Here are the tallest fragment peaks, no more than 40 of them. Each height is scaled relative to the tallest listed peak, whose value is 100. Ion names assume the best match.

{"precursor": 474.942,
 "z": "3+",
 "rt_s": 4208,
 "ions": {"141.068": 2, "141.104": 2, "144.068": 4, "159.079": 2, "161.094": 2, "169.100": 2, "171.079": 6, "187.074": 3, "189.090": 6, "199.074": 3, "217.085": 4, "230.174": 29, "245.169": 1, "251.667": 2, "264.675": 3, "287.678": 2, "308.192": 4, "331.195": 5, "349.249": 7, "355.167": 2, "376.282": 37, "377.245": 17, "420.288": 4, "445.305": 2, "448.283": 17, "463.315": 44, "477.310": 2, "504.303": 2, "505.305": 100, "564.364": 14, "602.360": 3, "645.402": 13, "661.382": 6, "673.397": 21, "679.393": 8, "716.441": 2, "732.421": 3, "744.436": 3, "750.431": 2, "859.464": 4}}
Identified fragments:
141.104 → internal PA-CO
159.079 → internal AD-CO
161.094 → internal TS-CO
169.100 → internal PA
171.079 → internal TS-H2O
187.074 → internal AD
189.090 → internal TS
199.074 → internal DT-H2O
217.085 → internal DT
230.174 → tag ion
331.195 → y4-H2O++
349.249 → a1+
355.167 → internal PAAD
376.282 → y1+
377.245 → b1+
420.288 → a2+
445.305 → y2-H2O+
448.283 → b2+
463.315 → y2+
477.310 → a3+
505.305 → b3+
564.364 → y3+
602.360 → b4+
645.402 → a5+
661.382 → y4-H2O+
673.397 → b5+
679.393 → y4+
716.441 → a6+
732.421 → y5-H2O+
744.436 → b6+
750.431 → y5+
859.464 → b7+
Candidates, best first:
1. [+229.1629]-FAGPAADTSK[+229.1629] | confident, 99%
Formula: C58[13C]8H105N13[15N]2O19; Theoretical neutral mass: 1421.7920 Da; Intensity explained: 95%; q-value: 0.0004; Protein match: Putative cell wall binding repeat 2-containing protein (Dhaf_4483, B8FWI6); Species: Desulfitobacterium hafniense; Precursor neutral mass: 1421.804 Da; Stretches of unproven order: none

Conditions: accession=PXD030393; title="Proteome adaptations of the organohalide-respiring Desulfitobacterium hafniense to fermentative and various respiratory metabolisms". The sample comes from Desulfitobacterium hafniense DCB-2. Recorded for this sample: strain: DCB-2; material: cells; extract: OFF-Gel peptide fraction; fraction: 04. The digestion used trypsin. Instrument: Orbitrap Fusion Lumos, HCD.